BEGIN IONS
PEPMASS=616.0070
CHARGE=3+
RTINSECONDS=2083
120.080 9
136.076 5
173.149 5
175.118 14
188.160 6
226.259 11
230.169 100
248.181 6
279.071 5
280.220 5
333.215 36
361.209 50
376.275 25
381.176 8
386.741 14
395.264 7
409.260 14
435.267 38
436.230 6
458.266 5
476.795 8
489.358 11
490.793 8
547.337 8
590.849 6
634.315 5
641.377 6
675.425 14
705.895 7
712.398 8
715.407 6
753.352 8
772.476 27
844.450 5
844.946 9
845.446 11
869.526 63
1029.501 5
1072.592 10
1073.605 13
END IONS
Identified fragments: immonium F at 120.080 | immonium Y at 136.076 | y1 at 175.118 | whole tag at 230.169 | b3^2 at 409.260 | y3 at 436.230 | b4^2 at 490.793 | b5^2 at 547.337 | b6^2 at 590.849 | b7^2 at 641.377 | b8^2 at 705.895 | y6 at 753.352 | y8 at 1029.501
Peptide candidates:
- (tmt)-K(tmt)TEYISTEFNR, probability 99%
Mods: a TMT 6/10/11-plex tag on the N-terminus and a TMT 6/10/11-plex tag on K1; Molecular formula: C77[13C]8H134N18[15N]2O25; Calculated monoisotopic mass: 1845.0038 Da; Bond coverage: 7 of 10; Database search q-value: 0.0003; Organism: Homo sapiens; Observed mass: 1844.999 Da

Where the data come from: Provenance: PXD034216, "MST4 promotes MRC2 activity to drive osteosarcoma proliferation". The sample is from Homo sapiens. Sample conditions: strain: SaOS-2; material: osteosarcoma cells; tmt mix: MST4 overexpression and empty vector control, three replicates each. Enzymatic digestion was performed using trypsin. Instrument: Orbitrap Fusion; fragmentation: HCD.